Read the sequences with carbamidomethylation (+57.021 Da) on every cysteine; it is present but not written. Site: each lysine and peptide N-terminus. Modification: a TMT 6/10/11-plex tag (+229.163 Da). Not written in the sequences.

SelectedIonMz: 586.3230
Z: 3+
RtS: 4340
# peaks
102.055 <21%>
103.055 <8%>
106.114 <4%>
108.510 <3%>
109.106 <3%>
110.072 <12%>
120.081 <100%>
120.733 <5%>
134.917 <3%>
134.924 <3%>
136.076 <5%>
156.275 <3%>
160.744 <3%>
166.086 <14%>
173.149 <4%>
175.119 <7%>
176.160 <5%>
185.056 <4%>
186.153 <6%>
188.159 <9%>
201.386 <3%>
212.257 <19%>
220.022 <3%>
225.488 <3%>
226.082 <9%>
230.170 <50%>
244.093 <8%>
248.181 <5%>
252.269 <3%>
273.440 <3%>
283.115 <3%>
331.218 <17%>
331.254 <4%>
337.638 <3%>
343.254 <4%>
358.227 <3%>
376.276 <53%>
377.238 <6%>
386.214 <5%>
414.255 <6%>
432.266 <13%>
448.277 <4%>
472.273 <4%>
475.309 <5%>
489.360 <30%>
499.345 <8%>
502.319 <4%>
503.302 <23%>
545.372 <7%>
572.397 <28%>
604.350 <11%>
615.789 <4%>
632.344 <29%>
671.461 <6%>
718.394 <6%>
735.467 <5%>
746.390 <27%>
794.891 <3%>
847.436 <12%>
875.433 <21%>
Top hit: TTAENEFVM[Oxidation]LK, probability 99%
Modifications: oxidation on M9; Intensity explained: 69%; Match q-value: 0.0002; Source protein: Keratin, type II cytoskeletal 5 (KRT5, P13647); Location: 266-276; Protein's organism: Homo sapiens; Observed mass: 1755.947 Da; Order taken from the database: V8-M9
Peak labels: 376.276 [y1+], 489.360 [y2+], 735.467 [y4+], 331.218 [b1+], 432.266 [b2+], 503.302 [b3+], 632.344 [b4+], 746.390 [b5+], 875.433 [b6+], 572.397 [y3-CH4SO+], 414.255 [b2-H2O+], 475.309 [a3+], 604.350 [a4+], 718.394 [a5+], 847.436 [a6+], 226.082 [EN-H2O internal], 244.093 [EN internal], 102.055 [immonium E], 120.081 [immonium F], 230.170 [cleaved tag]

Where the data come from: Sample source (organism): Homo sapiens. The study asks how N-glycosylation and ER quality control factors limit plasma membrane trafficking of PMP22 and its Charcot-Marie-Tooth disease variants. Myc-tagged wild type, glycosylation-deficient N41Q and unstable L16P PMP22 were expressed in HEK293 cells and co-immunoprecipitated with anti-myc beads; interacting proteins were quantified by TMT 6-plex against mock (untagged) controls. Recorded for this sample: strain: HEK293; material: cell lysate; treatment: anti-myc co-immunoprecipitation (PMP22 bait); extract: anti-myc immunoprecipitate; method: TMT 6-plex, MudPIT LC-MS/MS. Proteins were cut into peptides with trypsin. MS2 fragmentation method: HCD.